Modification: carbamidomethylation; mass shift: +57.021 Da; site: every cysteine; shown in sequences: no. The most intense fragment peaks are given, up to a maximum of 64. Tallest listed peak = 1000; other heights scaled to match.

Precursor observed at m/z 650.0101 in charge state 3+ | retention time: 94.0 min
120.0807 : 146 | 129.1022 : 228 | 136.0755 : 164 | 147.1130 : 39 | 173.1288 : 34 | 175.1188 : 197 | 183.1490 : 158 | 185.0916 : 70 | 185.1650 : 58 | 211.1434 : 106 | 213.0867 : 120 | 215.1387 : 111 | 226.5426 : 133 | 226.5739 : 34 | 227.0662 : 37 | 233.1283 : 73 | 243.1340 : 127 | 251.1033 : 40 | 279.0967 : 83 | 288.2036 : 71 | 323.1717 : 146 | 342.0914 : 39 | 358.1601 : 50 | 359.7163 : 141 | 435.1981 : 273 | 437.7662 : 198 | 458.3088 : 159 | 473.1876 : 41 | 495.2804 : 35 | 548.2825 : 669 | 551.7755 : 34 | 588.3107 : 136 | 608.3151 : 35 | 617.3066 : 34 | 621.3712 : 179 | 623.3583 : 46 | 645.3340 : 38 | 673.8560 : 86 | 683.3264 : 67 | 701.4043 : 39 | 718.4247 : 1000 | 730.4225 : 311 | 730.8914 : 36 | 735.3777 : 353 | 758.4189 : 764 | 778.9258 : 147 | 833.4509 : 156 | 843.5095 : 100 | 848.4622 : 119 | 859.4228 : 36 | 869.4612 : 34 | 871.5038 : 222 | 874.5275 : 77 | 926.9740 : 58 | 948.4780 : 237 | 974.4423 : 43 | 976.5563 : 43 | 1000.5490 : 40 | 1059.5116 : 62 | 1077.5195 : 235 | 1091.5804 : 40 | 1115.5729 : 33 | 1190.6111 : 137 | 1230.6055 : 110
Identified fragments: 718.4247 y6; 758.4189 b6; 548.2825 b4; 730.4225 a6; 435.1981 b3; 948.4780 y8; 1077.5195 y9; 871.5038 b7; 175.1188 y1; 621.3712 y5; 136.0755 Y immonium; 458.3088 y4; 183.1490 internal IP-CO; 833.4509 y7; 323.1717 b5++; 359.7163 y6++; 1190.6111 y10; 243.1340 internal LE; 213.0867 internal DP; 215.1387 internal LE-CO; 1230.6055 b10; 211.1434 internal IP; 843.5095 a7; 279.0967 internal YD; 288.2036 y2; 185.0916 internal DP-CO; 683.3264 internal PILEDD; 1059.5116 y9-H2O; 358.1601 internal LED; 473.1876 internal LEDD; 1000.5490 b8; 251.1033 internal YD-CO; 701.4043 y6-NH3; 645.3340 b5; 1115.5729 b9
Suggested sequence: RYDIPILEDDPYGLLR
Confidence: 0.99
Modified residues: none | Precursor error: -0.9 ppm | Matched intensity: 73% | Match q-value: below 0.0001 | Source protein: Transcriptional regulator with HTH domain and aminotransferase domain (Ferpe_0343, H9UAE1) | Position in protein: 205-220 | Observed mass: 1947.008 Da | Specificity: one end was not made by the enzyme | Residues whose order the peaks leave open: R1-D3, G13-L14

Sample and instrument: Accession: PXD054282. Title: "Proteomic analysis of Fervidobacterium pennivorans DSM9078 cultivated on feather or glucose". Species of origin: Fervidobacterium pennivorans DSM 9078. Conditions of this sample: strain: DSM 9078; genome: CP003260. Protein digestion was performed with trypsin. Acquisition was done on Orbitrap Exploris 480.